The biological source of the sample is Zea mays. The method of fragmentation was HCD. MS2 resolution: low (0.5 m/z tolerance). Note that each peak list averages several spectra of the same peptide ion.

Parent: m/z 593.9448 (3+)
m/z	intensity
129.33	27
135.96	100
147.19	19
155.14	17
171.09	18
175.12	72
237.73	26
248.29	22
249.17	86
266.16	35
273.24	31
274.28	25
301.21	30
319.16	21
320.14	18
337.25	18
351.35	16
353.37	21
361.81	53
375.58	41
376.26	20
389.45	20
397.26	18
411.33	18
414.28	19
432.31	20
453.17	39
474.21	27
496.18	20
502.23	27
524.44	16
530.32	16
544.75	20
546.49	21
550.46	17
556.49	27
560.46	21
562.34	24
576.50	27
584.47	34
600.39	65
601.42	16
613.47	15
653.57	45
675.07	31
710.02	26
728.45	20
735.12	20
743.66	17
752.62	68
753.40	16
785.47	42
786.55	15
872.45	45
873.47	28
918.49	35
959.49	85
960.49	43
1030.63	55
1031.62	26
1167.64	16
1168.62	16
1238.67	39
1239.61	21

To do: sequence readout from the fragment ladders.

The precursor at m/z 593.9448 with charge 3+ has a neutral mass of 1778.813 Da.

y ions read from the C-terminal end; the starting point is water plus a proton (19.018):
y1 175.12: +156.10 = R
y3 453.17: +278.05 = a gap consistent with D + Y, or F + M, or M + M(+15.99)
y4 600.39: +147.22 = F
y5 728.45: +128.06 = K/Q
y6 785.47: +57.02 = G
y7 872.45: +86.98 = S
y8 959.49: +87.04 = S
y9 1030.63: +71.14 = A
y10 1167.64: +137.01 = H
y11 1238.67: +71.03 = A
Between the last y ion and the whole peptide (MH+): 541.15 = a gap of unknown composition

The b series is read from the N-terminus and starts from a proton (1.007):
b ion 414.28: +413.27 = a gap of unknown composition
b ion 613.47: +199.19 = a gap consistent with A + K/Q

Given the precursor mass, the b ion at 414.28 and the y ion at 1238.67 break bonds that are 127.88 apart: K/Q

Together the steps give <413.27>(K/Q)AHASSG(K/Q)F<278.05>R, with each open stretch written as its mass.

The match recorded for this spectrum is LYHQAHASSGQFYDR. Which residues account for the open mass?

LYH weighs 413.206, for the gap of 413.27.
YD weighs 278.090, for the gap of 278.05.
Whole peptide: calculated 1778.812 Da, measured 1778.813.

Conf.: 99%
Fragment assignments: y1 175.12, a2 249.17, y2-NH3 273.24, b7++ 411.33, b3 414.28, y3 453.17, y13+++ 502.23, b4-H2O 524.44, y14+++ 556.49, y10++ 584.47, y4 600.39, y4 13C 601.42, b5 613.47, y5 728.45, y13++ 752.62, y6 785.47, y6 13C 786.55, y7 872.45, y7 13C 873.47, y8 959.49, y8 13C 960.49, y9 1030.63, y9 13C 1031.62, y10 1167.64, y11 1238.67, y11 13C 1239.61